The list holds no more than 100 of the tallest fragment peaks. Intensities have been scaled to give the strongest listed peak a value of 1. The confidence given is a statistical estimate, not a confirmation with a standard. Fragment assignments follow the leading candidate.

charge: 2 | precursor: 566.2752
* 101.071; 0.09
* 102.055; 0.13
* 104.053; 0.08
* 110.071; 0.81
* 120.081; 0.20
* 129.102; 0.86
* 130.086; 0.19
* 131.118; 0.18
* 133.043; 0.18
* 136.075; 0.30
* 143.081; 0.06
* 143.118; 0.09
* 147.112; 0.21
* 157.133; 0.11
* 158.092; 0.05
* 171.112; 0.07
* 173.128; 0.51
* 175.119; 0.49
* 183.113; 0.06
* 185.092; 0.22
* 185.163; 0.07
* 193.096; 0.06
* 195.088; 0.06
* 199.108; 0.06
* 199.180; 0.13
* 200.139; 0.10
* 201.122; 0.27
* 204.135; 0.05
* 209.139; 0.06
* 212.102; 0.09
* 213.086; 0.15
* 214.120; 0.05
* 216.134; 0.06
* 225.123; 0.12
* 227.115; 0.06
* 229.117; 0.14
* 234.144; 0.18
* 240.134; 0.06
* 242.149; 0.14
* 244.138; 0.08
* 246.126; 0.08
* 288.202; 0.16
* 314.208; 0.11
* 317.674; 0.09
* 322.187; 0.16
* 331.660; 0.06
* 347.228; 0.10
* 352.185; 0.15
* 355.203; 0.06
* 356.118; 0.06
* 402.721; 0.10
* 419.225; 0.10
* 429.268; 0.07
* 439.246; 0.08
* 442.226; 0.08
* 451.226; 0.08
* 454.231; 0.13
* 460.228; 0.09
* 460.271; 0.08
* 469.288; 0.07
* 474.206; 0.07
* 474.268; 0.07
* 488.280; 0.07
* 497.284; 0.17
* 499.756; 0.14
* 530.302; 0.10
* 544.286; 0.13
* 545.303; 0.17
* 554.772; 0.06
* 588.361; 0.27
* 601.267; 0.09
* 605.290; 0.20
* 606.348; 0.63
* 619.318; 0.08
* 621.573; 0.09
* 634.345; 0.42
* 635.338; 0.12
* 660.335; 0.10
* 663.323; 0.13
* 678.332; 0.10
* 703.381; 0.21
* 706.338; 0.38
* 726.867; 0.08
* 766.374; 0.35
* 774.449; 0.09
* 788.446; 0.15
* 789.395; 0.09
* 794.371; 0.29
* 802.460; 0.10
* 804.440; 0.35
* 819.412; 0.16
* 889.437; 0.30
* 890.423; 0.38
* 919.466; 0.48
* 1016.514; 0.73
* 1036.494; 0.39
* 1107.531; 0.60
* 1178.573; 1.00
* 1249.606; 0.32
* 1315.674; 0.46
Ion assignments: 175.119 is y1 | 460.271 is y3 | 588.361 is y4 | 703.381 is y5 | 804.440 is y6 | 402.721 is y6++ | 919.466 is y7 | 460.228 is y7++ | 1016.514 is y8 | 213.086 is b2 | 158.092 is y1-NH3 | 451.226 is y7-H2O++ | 499.756 is y8-H2O++ | 185.092 is a2
Best match: DPDTDKWVR [0.99]
Modified residues: none
Molecular formula: C49H74N14O17
Theoretical neutral mass: 1130.5356 Da
Precursor mass error: +0.2 ppm
Explained intensity: 18%
Protein match: Titin (Ttn, A2ASS6)
Location: 15712-15720
Precursor neutral mass: 1130.536 Da
Termini: one end was not made by the enzyme

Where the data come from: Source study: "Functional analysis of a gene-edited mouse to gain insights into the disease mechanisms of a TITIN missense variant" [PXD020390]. This one is from Mus musculus. Experimental condition: material: heart. Digested with trypsin. The spectra were recorded on Q Exactive.